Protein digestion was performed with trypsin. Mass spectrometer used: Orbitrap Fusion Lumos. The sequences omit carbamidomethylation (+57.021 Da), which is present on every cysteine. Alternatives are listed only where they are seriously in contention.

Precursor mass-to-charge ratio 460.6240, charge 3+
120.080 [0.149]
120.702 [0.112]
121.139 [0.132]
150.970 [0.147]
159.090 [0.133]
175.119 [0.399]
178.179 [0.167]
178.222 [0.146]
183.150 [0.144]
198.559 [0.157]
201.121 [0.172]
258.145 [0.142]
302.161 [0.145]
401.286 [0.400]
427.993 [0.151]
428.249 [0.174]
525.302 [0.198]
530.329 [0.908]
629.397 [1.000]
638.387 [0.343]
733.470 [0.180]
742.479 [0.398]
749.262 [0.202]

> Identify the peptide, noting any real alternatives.
EKGLPILVELLR
Probability correct: 99%
Competing matches: none

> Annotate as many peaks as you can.
y1 at 175.119 | b2 at 258.145 | y3 at 401.286 | b4 at 428.249 | b5 at 525.302 | y4 at 530.329 | y5 at 629.397 | b6 at 638.387 | y6 at 742.479